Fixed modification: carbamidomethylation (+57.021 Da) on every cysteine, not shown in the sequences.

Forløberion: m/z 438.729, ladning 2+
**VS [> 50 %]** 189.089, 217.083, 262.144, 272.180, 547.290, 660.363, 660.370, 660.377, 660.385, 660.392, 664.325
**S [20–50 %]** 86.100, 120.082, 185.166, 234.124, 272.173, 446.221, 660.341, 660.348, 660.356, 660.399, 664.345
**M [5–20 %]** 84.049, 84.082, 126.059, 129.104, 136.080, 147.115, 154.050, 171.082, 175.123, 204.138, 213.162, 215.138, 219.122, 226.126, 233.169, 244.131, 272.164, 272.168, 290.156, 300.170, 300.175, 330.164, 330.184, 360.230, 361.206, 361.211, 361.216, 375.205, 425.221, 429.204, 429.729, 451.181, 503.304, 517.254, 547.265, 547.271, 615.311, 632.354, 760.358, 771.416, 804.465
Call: SELWVDK
Estimated confidence: 99%
Modified residues: none; Monoisotopic mass: 875.4389 Da; Share of listed intensity explained: 30%; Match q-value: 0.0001; Protein: Inositol 1,4,5-trisphosphate-gated calcium channel ITPR3 (ITPR3, Q14573); Protein positions: 1124-1130; Taxon: Homo sapiens; Observed mass: 875.443 Da; Residues whose order the peaks leave open: S1-E2
Peak labels: 84.082 is imm. K-NH3, 147.115 is y1, 189.089 is a2, 217.083 is b2, 244.131 is y2-H2O, 262.144 is y2, 330.164 is b3, 361.206 is y3, 429.729 is prec-H2O++, 547.290 is y4, 615.311 is b5, 660.370 is y5, 771.416 is y6-H2O

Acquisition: The sample was obtained from Homo sapiens. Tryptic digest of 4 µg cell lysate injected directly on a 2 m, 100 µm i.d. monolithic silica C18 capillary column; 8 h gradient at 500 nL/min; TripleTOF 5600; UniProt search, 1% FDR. Proteins were subjected to digestion with trypsin. Spectra from TripleTOF 5600.